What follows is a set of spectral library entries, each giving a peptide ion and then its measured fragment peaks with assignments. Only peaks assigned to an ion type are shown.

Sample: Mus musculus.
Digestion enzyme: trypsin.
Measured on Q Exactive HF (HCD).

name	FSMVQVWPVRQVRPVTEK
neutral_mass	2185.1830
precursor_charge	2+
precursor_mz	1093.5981
mass	relative abundance	Ion
1613.8759	36	b13
1596.8357	52	b13-NH3
1477.8329	130	y12-NH3
1291.7426	232	y11-NH3
1095.6267	43	y9-NH3
1085.0884	1000	prec-NH3^2
1084.5939	406	prec-H2O^2
1020.5502	395	b17^2
956.5375	90	y8
956.0201	66	b16^2
905.5072	35	b15^2
828.4844	37	y7
807.4385	314	b13^2
747.9327	92	y12^2
729.4166	35	y6
692.3458	66	b6
593.2812	59	b5
573.3243	172	y5
465.2185	67	b4
377.2005	31	y3
366.1473	64	b3
348.1378	54	b3-H2O
258.1447	31	y2-H2O
147.1127	40	y1
129.1022	33	y1-H2O
Certainty: 0.99

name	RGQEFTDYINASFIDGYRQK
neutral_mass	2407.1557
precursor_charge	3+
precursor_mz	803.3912
mass	relative abundance	Ion
1298.6541	396	y11
1184.6089	195	y10
1113.5654	428	y9
1110.5155	467	b9
1026.5321	406	y8
997.4363	906	b8
879.4667	536	y7
834.3715	970	b7
766.3860	615	y6
719.3525	122	b6
651.3586	547	y5
649.8256	137	y11^2
648.3018	289	b11^2
555.7634	138	b9^2
499.2215	196	b8^2
326.1820	270	y5^2
258.1440	229	y2-NH3
228.1342	129	internal IN
186.0875	159	internal GQ
147.1126	597	y1
136.0757	1000	imm. Y
130.0866	217	y1-NH3
129.1023	588	y1-H2O
120.0810	575	imm. F
102.0551	124	imm. E
Certainty: 0.99

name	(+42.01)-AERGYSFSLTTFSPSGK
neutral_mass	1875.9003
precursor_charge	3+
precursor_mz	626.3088
mass	relative abundance	Ion
1053.4955	179	b9
1024.5204	92	y10
940.4147	350	b8
922.4001	366	b8-H2O
853.3792	203	b7
824.4131	326	y8
723.3659	268	y7
706.3170	307	b6
688.3023	99	b6-H2O
619.2852	191	b5
605.2954	175	y6-NH3
475.2505	351	y5
388.2192	404	y4
370.2092	105	y4-H2O
215.1387	123	internal LT
204.1334	132	y2
201.1227	132	internal SL
197.1280	95	internal LT-H2O
187.1444	220	internal LT-CO
185.0921	130	internal SP
173.1287	202	internal SL-CO
147.1128	418	y1
136.0755	259	imm. Y
130.0861	190	y1-NH3
129.1022	323	y1-H2O
120.0810	1000	imm. F
102.0551	90	imm. E
Certainty: 0.99

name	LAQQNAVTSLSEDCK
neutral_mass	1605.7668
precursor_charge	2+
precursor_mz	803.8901
mass	relative abundance	Ion
1294.5925	224	y12
1277.5708	194	y12-NH3
1276.5836	52	y12-H2O
1166.5344	489	y11
1149.5083	63	y11-NH3
1052.4907	418	y10
981.4540	701	y9
882.3860	1000	y8
864.3763	45	y8-H2O
781.3380	401	y7
702.8220	300	y13-H2O^2
694.3078	273	y6
638.7932	56	y12-H2O^2
626.3258	100	b6
609.2982	107	b6-NH3
581.2204	426	y5
555.2886	58	b5
538.2632	156	b5-NH3
494.1877	123	y4
445.1928	45	internal LSED
442.2043	41	internal AQQN
441.2451	96	b4
371.1698	41	internal QQN
365.1469	177	y3
328.1599	67	internal AQQ
314.1465	64	internal QNA
313.1868	267	b3
285.1561	41	internal NAV
257.1239	211	internal QQ
250.1216	223	y2
243.1087	46	internal QN
200.1028	135	internal AQ
185.1282	238	b2
157.1334	180	a2
147.1127	96	y1
129.1025	75	y1-H2O
101.0713	527	imm. Q
Certainty: 0.99